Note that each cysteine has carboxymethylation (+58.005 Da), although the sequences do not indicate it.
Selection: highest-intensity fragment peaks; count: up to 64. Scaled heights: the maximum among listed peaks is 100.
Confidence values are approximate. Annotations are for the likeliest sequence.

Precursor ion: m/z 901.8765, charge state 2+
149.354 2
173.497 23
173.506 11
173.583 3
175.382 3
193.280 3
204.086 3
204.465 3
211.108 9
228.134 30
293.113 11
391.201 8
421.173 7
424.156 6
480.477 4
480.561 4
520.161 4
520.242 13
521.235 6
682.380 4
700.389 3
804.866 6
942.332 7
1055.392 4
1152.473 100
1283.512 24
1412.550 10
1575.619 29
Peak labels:
942.332: y8
1152.473: y10 +PL
1283.512: y11 +M
1412.550: y12 +E
1575.619: y13 +Y
228.134: b2 +VQ
391.201: b3 +Y
520.242: b4 +E
211.108: b2-NH3
293.113: internal-YE
421.173: internal-QYE
424.156: internal-YEM
Candidate peptides:
1. VQYEMPLCDDESTSK [90%]
Monoisotopic mass: 1801.7386 Da; Cleavages seen: 5 of 14; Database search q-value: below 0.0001; Order not shown by the fragments: V1-Q2, P6-L7, C8-K15

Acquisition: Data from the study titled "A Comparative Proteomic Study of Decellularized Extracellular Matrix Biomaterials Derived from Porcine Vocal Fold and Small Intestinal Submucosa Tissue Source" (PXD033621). Sample origin: Sus scrofa. Sample details: material: vocal fold; treatment: decellularized. Protein digestion was performed with trypsin. Instrument for these spectra: Orbitrap Fusion.